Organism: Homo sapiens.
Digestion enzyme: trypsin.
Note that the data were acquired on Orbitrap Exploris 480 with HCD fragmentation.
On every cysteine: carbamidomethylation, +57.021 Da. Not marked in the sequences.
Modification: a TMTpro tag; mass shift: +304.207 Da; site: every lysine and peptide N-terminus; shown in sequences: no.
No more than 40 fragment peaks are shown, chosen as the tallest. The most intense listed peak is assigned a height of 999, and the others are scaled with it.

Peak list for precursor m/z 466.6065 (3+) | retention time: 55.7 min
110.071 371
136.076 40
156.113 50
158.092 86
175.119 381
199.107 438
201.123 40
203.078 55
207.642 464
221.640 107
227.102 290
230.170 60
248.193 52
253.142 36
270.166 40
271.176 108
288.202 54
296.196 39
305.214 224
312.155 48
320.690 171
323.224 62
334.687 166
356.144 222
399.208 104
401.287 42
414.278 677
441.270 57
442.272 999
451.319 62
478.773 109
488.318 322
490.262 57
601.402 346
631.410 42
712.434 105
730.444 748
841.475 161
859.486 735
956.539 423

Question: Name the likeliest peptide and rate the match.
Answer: HPEELSLLR
Confidence: 0.99

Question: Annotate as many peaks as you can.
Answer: 110.071 = immonium H, 158.092 = y1-NH3, 175.119 = y1, 199.107 = int. PE-CO, 201.123 = int. LS, 221.640 = b1^2+, 227.102 = int. PE, 270.166 = b2^2+, 271.176 = y2-NH3, 288.202 = y2, 305.214 = tag ion, 334.687 = b3^2+, 356.144 = int. PEE, 399.208 = b4^2+, 401.287 = y3, 414.278 = a1, 442.272 = b1, 478.773 = y8^2+, 488.318 = y4, 490.262 = b6-H2O^2+, 601.402 = y5, 712.434 = y6-H2O, 730.444 = y6, 841.475 = y7-H2O, 859.486 = y7, 956.539 = y8

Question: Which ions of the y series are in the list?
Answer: y1, y2, y3, y4, y5, y6, y7 and y8.

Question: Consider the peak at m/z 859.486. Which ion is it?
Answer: The ion y7 gives the peak at m/z 859.486; it corresponds to the last 7 residues (EELSLLR), charge 1+.

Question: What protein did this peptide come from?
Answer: Fermitin family homolog 3 (FERMT3, Q86UX7), residues 135 to 143.